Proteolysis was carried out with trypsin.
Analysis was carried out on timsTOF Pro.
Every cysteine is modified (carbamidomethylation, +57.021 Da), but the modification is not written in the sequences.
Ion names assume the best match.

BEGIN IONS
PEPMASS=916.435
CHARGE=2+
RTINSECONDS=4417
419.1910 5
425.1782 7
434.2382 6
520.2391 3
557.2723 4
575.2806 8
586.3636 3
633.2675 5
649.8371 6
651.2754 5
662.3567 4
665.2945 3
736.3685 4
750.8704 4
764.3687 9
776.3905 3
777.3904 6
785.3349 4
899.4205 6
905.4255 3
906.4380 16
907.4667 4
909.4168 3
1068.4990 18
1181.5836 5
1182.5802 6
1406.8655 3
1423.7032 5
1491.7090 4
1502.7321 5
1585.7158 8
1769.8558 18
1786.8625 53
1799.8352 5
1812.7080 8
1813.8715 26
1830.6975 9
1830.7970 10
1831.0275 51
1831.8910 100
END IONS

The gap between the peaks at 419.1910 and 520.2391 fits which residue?
The gap is 101.0481, which matches threonine (T), residue mass 101.0477.

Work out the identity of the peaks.
| m/z | ion |
|---|---|
| 434.2382 | y(3) +TWK |
| 662.3567 | y(5) +EV |
| 776.3905 | y(6) +N |
| 905.4255 | y(7) +E |
| 1068.4990 | y(8) +Y |
| 1181.5836 | y(9) +I |
| 1585.7158 | y(13) |
| 419.1910 | b(4) |
| 520.2391 | b(5) +T |
| 651.2754 | b(6) +M |
| 764.3687 | b(7) +I |
| 633.2675 | b(6)-H2O |
| 909.4168 | b(8)-H2O |
| 736.3685 | a(7) |
| 1182.5802 | y(9) isotope |

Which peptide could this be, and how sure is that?
1. FVGDTMIYENEVTWK | 99%

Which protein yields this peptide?
Zona pellucida protein AX 2 (A0A8C2DRA0, Cyprinus carpio), residues 646 to 660 (other genes whose proteins hold it: 4).